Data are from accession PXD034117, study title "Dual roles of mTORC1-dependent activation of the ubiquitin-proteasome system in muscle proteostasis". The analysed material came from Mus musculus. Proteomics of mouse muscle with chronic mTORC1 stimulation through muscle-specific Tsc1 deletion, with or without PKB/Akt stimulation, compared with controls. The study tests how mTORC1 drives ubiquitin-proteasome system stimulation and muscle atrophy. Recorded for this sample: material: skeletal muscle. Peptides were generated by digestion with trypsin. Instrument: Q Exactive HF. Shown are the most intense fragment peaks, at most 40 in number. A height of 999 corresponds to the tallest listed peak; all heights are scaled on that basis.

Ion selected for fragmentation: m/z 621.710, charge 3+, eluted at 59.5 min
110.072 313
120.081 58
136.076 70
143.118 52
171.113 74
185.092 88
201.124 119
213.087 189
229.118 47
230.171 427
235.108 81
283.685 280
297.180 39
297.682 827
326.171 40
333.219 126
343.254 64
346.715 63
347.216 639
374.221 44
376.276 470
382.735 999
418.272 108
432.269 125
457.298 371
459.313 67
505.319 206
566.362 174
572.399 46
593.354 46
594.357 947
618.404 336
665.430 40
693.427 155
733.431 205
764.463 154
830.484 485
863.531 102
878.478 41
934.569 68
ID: [+229.1629]-LNHVAVAVPDLEK[+229.1629]
Posterior probability: 99%
Formula: C79[13C]8H145N19[15N]2O23
Monoisotopic mass: 1862.1031 Da
Intensity explained: 88%
Bond coverage: 12 of 12
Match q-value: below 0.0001
From protein: Methylmalonyl-CoA epimerase, mitochondrial (Mcee, Q9D1I5)
Position in protein: 50-62
Taxon: Mus musculus
Order not fixed by the main ion series: none
Fragment annotation: 110.072 is Imm-H; 143.118 is int(VA-CO); 171.113 is int(VA); 185.092 is int(PD-CO); 201.124 is int(DL-CO); 213.087 is int(PD); 229.118 is int(DL); 230.171 is cleaved tag; 297.682 is b3^2; 326.171 is int(PDL); 343.254 is b1; 347.216 is b4^2; 374.221 is b5-NH3^2; 376.276 is y1; 382.735 is b5^2; 432.269 is b6^2; 457.298 is b2; 505.319 is y2; 566.362 is a3; 594.357 is b3; 618.404 is y3; 665.430 is a4; 693.427 is b4; 733.431 is y4; 764.463 is b5; 830.484 is y5; 863.531 is b6; 934.569 is b7